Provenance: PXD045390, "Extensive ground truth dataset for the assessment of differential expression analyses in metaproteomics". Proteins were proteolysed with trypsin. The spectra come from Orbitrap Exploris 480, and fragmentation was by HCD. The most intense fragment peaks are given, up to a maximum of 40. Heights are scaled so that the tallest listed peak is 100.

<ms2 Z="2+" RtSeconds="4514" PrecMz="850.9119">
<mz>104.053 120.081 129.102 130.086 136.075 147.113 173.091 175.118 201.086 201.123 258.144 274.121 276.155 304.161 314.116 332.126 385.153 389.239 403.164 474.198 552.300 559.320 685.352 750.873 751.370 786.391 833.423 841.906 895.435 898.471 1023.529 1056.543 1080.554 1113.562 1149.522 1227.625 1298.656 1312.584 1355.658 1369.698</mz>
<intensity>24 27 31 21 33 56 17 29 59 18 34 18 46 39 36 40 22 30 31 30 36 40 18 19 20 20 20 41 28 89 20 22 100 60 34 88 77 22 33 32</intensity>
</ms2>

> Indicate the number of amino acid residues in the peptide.
15 residues.

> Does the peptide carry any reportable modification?
None to report.

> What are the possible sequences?
1. EAMAAFGKDEVYLEK	confident

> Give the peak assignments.
* 104.053 = Imm-M
* 120.081 = Imm-F
* 129.102 = y1-H2O
* 130.086 = y1-NH3
* 136.075 = Imm-Y
* 147.113 = y1
* 173.091 = a2
* 201.086 = b2
* 258.144 = y2-H2O
* 274.121 = int. AMA
* 276.155 = y2
* 314.116 = b3-H2O
* 332.126 = b3
* 385.153 = b4-H2O
* 389.239 = y3
* 403.164 = b4
* 474.198 = b5
* 552.300 = y4
* 685.352 = y12^2
* 750.873 = y13^2
* 751.370 = y13^2+i
* 786.391 = y14^2
* 841.906 = p-H2O^2
* 895.435 = y7
* 1023.529 = y8
* 1080.554 = y9
* 1149.522 = b11
* 1227.625 = y10
* 1298.656 = y11
* 1312.584 = b12
* 1369.698 = y12

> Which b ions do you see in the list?
b2, b3, b4, b5, b11 and b12.

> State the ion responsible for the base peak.
m/z 1080.554 = y9; the last 9 residues (GKDEVYLEK), charge 1+.

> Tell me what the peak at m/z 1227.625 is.
You are looking at y10 at m/z 1227.625, which corresponds to the last 10 residues (FGKDEVYLEK), charge 1+.